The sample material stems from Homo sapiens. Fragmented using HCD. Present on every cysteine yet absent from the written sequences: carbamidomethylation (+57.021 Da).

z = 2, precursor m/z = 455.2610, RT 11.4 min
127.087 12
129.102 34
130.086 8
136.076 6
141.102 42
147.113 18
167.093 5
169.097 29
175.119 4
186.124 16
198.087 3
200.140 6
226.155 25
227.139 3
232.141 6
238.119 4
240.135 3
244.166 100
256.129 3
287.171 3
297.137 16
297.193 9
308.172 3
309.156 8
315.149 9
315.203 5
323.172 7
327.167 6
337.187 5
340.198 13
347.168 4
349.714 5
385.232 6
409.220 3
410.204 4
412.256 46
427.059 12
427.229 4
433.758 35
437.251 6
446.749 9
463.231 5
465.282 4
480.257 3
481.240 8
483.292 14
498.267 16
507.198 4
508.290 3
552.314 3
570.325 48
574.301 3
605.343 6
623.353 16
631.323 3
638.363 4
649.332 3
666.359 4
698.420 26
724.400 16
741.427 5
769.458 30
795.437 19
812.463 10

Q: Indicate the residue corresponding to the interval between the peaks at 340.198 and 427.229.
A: The gap equals 87.031 and corresponds to serine (S), which has a residue mass of 87.032.

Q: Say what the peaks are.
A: 147.11 -> y1 | 244.17 -> y2 | 315.20 -> y3 | 412.26 -> y4 | 483.29 -> y5 | 570.33 -> y6 | 698.42 -> y7 | 349.71 -> y7^2 | 769.46 -> y8 | 385.23 -> y8^2 | 340.20 -> b3 | 427.23 -> b4 | 498.27 -> b5 | 666.36 -> b7 | 129.10 -> y1-H2O | 130.09 -> y1-NH3 | 226.16 -> y2-H2O | 227.14 -> y2-NH3 | 297.19 -> y3-H2O | 552.31 -> y6-H2O | 323.17 -> b3-NH3 | 409.22 -> b4-H2O | 410.20 -> b4-NH3 | 480.26 -> b5-H2O | 481.24 -> b5-NH3 | 649.33 -> b7-NH3 | 638.36 -> a7 | 446.75 -> parent-NH3^2 | 141.10 -> internal AP-CO | 169.10 -> internal AP | 200.14 -> internal AK | 238.12 -> internal SAP-H2O | 240.14 -> internal APA | 256.13 -> internal SAP | 287.17 -> internal AKS | 327.17 -> internal SAPA | 337.19 -> internal APAP

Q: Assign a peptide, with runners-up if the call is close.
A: (carb)-PAKSAPAPK, confident, 99%

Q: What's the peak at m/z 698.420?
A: The annotation at m/z 698.420 is y7, which stands for the last 7 residues (KSAPAPK), charge 1+.

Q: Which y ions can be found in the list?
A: y1, y2, y3, y4, y5, y6, y7 and y8.

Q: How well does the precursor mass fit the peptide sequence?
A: -0.6 ppm, based on a calculated m/z of 455.2613.

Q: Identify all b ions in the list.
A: b3, b4, b5 and b7.